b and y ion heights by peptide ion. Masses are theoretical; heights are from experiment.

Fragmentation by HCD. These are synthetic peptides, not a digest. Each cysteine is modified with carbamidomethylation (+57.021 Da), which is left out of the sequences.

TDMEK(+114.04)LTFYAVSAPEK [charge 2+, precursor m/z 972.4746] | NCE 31
1467.78 <40> y12
1225.65 <280> y11
1112.56 <559> y10
1080.50 <30> b8
1011.51 <260> y9
933.43 <80> b7
864.45 <310> y8
832.39 <160> b6
734.40 <30> y12++
719.30 <200> b5
701.38 <260> y7
630.35 <180> y6
531.28 <490> y5
477.16 <170> b4
444.25 <240> y4
373.21 <999> y3
348.12 <160> b3
276.16 <40> y2
217.08 <200> b2
147.11 <120> y1

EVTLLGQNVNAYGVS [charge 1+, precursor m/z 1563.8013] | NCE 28
1458.76 <90> b14
1359.69 <110> b13
1302.67 <150> b12
1234.64 <30> y12
1139.61 <769> b11
1068.57 <190> b10
1008.47 <150> y10
954.53 <999> b9
951.45 <30> y9
855.46 <579> b8
741.41 <360> b7
613.36 <180> b6
556.33 <500> b5
443.25 <480> b4
330.17 <190> b3
229.12 <20> b2

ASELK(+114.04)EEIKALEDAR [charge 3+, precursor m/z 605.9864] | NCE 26
1213.64 <10> b10
1173.61 <20> y10
1044.57 <20> y9
1014.51 <110> b8
915.53 <20> y8
901.43 <70> b7
872.96 <230> y14++
829.44 <809> y13++
821.42 <20> b14++
802.44 <70> y7
785.90 <230> b13++
772.38 <50> b6
764.92 <919> y12++
728.39 <30> b12++
708.38 <999> y11++
674.35 <320> y6
663.87 <90> b11++
643.34 <90> b5
607.32 <140> b10++
603.31 <210> y5
587.31 <539> y10++
571.81 <50> b9++
522.79 <80> y9++
490.23 <210> y4
458.27 <220> y8++
401.72 <210> y7++
401.20 <90> b4
361.18 <60> y3
302.16 <10> y5++
288.12 <190> b3
246.16 <759> y2
175.12 <20> y1
159.08 <230> b2

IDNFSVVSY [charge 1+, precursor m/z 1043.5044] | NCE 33
775.40 <110> b7
676.33 <310> b6
577.26 <330> b5
490.23 <380> b4
368.18 <60> y3
343.16 <999> b3
269.11 <190> y2
229.12 <230> b2
182.08 <60> y1

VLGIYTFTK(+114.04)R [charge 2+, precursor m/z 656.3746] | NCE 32
1212.67 <40> y9
1099.59 <619> y8
1042.57 <80> y7
929.48 <999> y6
766.42 <460> y5
665.37 <220> y4
647.38 <20> b6
606.84 <20> y9++
550.30 <20> y8++
521.79 <10> y7++
518.30 <110> y3
465.25 <40> y6++
417.26 <30> y2
383.27 <40> b4
270.18 <470> b3
213.16 <230> b2
175.12 <60> y1

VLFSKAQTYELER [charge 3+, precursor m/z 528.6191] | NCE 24
1009.49 <40> y8
938.46 <30> y7
810.40 <20> y6
742.89 <170> y12++
709.35 <30> y5
686.35 <999> y11++
612.81 <120> y10++
569.30 <60> y9++
546.29 <40> y4
417.25 <20> y3
213.16 <170> b2